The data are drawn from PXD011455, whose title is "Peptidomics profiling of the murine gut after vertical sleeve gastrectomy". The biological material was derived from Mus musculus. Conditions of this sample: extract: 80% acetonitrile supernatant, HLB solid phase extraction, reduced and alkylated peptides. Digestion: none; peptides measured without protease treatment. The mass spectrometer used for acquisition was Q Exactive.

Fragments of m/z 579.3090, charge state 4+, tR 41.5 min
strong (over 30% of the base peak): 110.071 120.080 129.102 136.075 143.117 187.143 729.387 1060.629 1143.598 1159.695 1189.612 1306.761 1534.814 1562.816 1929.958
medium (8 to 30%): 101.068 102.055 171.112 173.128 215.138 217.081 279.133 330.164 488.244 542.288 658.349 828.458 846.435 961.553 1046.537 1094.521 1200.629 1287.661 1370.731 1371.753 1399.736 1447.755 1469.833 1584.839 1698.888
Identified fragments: [(961.553, "y8+"), (1060.629, "y9+"), (1159.695, "y10+"), (1306.761, "y11+"), (1469.833, "y12+"), (1584.839, "y13+"), (1698.888, "y14+"), (1929.958, "y16+"), (171.112, "b2+"), (129.102, "y1-H2O+"), (143.117, "a2+"), (120.080, "imm. F"), (136.075, "imm. Y")]
First choice: GLTIAC[Carbamidomethyl]NDYFVVNMKQKGKK (fairly high)
Mods: carbamidomethylation on C6
Calculated monoisotopic mass: 2313.1973 Da
Precursor mass error: +4.1 ppm
Cleavages seen: 9 of 19
Protein's organism: Mus musculus
Neutral mass: 2313.207 Da
Residues whose order the peaks leave open: G1-L2, T3-I4, A5-C6, N13-K20